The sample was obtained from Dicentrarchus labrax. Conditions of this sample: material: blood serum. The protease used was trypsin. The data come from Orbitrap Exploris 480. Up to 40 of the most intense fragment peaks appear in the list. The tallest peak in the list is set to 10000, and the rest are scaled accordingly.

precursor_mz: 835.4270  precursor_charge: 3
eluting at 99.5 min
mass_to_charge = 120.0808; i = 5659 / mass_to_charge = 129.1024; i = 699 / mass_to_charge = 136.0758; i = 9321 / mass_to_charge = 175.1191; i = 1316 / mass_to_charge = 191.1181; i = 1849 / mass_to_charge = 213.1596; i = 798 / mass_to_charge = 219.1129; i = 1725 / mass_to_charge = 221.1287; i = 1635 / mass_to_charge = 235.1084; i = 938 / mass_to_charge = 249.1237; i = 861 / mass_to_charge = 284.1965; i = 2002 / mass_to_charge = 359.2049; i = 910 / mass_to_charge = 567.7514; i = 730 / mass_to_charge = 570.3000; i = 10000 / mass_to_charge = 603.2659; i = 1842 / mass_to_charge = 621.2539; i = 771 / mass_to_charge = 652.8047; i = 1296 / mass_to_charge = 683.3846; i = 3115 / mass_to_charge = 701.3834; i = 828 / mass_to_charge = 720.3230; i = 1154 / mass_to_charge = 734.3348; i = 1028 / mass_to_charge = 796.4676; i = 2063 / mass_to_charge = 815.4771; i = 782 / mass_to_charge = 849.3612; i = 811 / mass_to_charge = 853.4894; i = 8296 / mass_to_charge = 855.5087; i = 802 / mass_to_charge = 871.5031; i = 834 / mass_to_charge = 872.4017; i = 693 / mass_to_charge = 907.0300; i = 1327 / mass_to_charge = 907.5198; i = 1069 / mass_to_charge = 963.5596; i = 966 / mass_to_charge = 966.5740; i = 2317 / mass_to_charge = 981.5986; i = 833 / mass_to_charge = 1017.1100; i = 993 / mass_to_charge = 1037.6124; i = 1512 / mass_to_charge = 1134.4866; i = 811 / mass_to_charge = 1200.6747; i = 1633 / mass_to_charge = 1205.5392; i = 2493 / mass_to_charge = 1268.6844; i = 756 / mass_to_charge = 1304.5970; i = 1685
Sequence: TFDEGAVEVDAAVYALGLLPNPSR - 99%
Mods: none
Elemental formula: C112H174N28O37
Calculated mass: 2503.2595 Da
Error: -0.1 ppm
Bonds covered: 15 of 23
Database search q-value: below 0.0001
From protein: Vitellogenin domain-containing protein (pum2, A0A8C4GTF6)
Protein's organism: Dicentrarchus labrax
Neutral mass: 2503.259 Da
Residues the ladder does not order: T1-F2, D3-A6, V9-A11, P20-N21, P22-S23
Fragment assignments: 570.3000 [y5+]; 136.0758 [Y immonium]; 853.4894 [y8+]; 120.0808 [F immonium]; 683.3846 [y6+]; 1205.5392 [b12+]; 966.5740 [y9+]; 796.4676 [y7+]; 284.1965 [int(LGL)]; 1304.5970 [b13+]; 221.1287 [a2+]; 1200.6747 [y11+]; 1037.6124 [y10+]; 175.1191 [y1+]; 720.3230 [b7+]; 235.1084 [int(YA)]; 359.2049 [y3+]; 249.1237 [b2+]; 849.3612 [b8+]; 1134.4866 [b11+]; 621.2539 [b6+]